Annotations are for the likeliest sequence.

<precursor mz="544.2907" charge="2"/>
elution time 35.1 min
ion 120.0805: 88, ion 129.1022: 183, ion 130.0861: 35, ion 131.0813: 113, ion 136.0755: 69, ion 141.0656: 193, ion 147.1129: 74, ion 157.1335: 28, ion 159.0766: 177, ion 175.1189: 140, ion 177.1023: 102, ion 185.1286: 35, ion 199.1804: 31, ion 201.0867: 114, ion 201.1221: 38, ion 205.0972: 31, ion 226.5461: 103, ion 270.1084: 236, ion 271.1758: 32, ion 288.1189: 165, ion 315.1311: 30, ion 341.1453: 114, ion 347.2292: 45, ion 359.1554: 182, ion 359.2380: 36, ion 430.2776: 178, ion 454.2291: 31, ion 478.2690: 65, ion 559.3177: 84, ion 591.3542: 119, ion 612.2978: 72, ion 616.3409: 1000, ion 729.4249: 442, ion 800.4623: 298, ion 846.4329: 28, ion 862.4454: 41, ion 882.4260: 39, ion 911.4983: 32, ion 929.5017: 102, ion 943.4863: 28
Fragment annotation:
y1 175.12
y3 359.24
y4 430.28
y5 559.32
y6 616.34
y7 729.42
y8 800.46
y9 929.50
b2 159.08
b3 288.12
b4 359.16
y2-NH3 271.18
y9-H2O 911.50
b2-H2O 141.07
b3-H2O 270.11
b4-H2O 341.15
b5-H2O 454.23
a2 131.08
int AI-CO 157.13
int AI 185.13
int EA 201.09
Leading candidate: GTEAIGEAAIR
Match confidence: very high
Other candidates: nothing close
PTMs: none
Molecular formula: C45H78N14O17
Theoretical neutral mass: 1086.5669 Da
Precursor error: -0.1 ppm
Intensity explained: 75%
Protein's organism: Fervidobacterium pennivorans
Probably mixed in: KKEISENNVIMSIK [z=3] - y1 147.11, y3 347.23, y4 478.27, y5 591.35, b8 943.49

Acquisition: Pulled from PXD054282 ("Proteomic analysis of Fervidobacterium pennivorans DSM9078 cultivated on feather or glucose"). The specimen is from Fervidobacterium pennivorans DSM 9078. The sample: strain: DSM 9078; genome: CP003260. The peptides come from proteins digested with trypsin. Measurements were performed with Orbitrap Exploris 480 as the instrument.